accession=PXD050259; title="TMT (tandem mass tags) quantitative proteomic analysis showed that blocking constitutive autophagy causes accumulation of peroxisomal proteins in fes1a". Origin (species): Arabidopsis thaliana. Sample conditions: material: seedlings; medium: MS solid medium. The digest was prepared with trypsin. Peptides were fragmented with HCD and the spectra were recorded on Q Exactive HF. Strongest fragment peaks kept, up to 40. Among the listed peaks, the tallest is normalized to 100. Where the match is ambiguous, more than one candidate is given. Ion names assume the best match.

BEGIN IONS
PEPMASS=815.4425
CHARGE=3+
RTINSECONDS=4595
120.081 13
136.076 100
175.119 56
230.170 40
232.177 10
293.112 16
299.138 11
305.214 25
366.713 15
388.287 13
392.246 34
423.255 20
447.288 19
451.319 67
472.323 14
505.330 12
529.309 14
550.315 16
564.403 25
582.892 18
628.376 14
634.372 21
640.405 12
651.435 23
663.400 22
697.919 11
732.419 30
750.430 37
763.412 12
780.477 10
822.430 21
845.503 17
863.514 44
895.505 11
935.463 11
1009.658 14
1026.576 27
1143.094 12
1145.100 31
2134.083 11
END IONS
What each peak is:
imm F	120.081
y1	175.119
cleaved tag	305.214
b1	392.246
y4	472.323
b2	505.330
y7^2+	582.892
b3	634.372
y8^2+	640.405
y9^2+	697.919
b4	763.412
b6	935.463
Ranking:
#1 [TMTpro]-SLEEGDDDDK[TMTpro]FLALLR - secure
Calculated mass: 2443.3092 Da
Precursor mass error: -1.4 ppm
Explained intensity: 26%
Backbone bonds with an ion: 10 of 15
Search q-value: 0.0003
Measured neutral mass: 2443.306 Da
Order taken from the database: G5-D6, K10-L12, A13-L15
Likely interfering peptide: [TMTpro]-STGISLYYEMTDESLK[TMTpro] (3+, m/z 815.76): y1 451.319, b3 550.315, y2 564.403, y3 651.435, b4 663.400, b5 750.430, y4 780.477, b6 863.514, y5 895.505, b7 1026.576